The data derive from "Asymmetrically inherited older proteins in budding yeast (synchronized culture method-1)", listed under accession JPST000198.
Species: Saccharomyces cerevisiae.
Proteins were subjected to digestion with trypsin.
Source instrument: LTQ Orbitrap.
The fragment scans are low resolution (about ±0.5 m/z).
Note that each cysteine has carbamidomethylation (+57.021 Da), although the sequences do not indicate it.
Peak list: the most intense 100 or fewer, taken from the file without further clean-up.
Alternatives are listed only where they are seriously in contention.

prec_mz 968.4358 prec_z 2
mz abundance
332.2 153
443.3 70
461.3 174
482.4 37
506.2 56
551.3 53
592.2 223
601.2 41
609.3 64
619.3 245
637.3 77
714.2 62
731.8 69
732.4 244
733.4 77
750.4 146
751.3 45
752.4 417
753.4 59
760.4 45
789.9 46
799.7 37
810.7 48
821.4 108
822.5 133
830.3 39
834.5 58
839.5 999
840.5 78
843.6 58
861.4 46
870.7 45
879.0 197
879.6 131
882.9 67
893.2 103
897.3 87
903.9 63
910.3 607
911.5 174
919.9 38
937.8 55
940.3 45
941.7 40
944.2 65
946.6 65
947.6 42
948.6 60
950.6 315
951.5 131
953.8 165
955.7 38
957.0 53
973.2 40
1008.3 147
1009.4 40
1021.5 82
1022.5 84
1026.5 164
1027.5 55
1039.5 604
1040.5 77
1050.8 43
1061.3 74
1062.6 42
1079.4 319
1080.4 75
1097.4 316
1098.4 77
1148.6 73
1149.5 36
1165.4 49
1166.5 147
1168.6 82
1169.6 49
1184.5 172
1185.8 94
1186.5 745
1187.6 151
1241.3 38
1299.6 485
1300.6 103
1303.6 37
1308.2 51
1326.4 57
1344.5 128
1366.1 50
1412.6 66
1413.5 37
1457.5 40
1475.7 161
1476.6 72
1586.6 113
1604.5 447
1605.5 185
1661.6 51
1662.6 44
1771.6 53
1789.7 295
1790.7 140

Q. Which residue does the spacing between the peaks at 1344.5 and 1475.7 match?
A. The spacing comes out at 131.2. That corresponds to methionine (M), residue mass 131.0.

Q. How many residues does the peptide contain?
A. It contains 16 residues.

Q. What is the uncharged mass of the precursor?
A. First m/z − 1.00728, then × 2: 1934.857 Da.

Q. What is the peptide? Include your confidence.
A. SYSWLLFEASCMEGQK (confidence 99%)

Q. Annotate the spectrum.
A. y3 at 332.2 | y4 at 461.3 | y5 at 592.2 | y6 at 752.4 | y7 at 839.5 | y8 at 910.3 | y9 at 1039.5 | y10 at 1186.5 | y11 at 1299.6 | y12 at 1412.6 | y14^2+ at 843.6 | b5 at 637.3 | b6 at 750.4 | b7 at 897.3 | b8 at 1026.5 | b9 at 1097.4 | b10 at 1184.5 | b11 at 1344.5 | b12 at 1475.7 | b13 at 1604.5 | b14 at 1661.6 | b15 at 1789.7 | y4-H2O at 443.3 | y7-H2O at 821.4 | y9-H2O at 1021.5 | y9-NH3 at 1022.5 | y10-H2O at 1168.6 | b4-H2O at 506.2 | b5-H2O at 619.3 | b6-H2O at 732.4 | b8-H2O at 1008.3 | b9-H2O at 1079.4 | b10-H2O at 1166.5 | b11-H2O at 1326.4 | b12-H2O at 1457.5 | b13-H2O at 1586.6 | b15-H2O at 1771.6 | a5 at 609.3 | b6-H2O isotope at 733.4 | b6 isotope at 751.3 | y6 isotope at 753.4 | y7 isotope at 840.5 | y8 isotope at 911.5 | b8-H2O isotope at 1009.4 | b8 isotope at 1027.5 | y9 isotope at 1040.5 | b9-H2O isotope at 1080.4 | b9 isotope at 1098.4 | y10 isotope at 1187.6 | y11 isotope at 1300.6 | y12 isotope at 1413.5 | b12 isotope at 1476.6 | b13 isotope at 1605.5 | b14 isotope at 1662.6 | b15 isotope at 1790.7

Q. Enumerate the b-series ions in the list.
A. b5, b6, b7, b8, b9, b10, b11, b12, b13, b14 and b15.

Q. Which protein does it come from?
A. Nucleoporin NUP85 (NUP85, P46673), residues 570 to 585.

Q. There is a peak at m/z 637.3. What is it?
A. m/z 637.3, ion b5, the first 5 residues (SYSWL), charge 1+.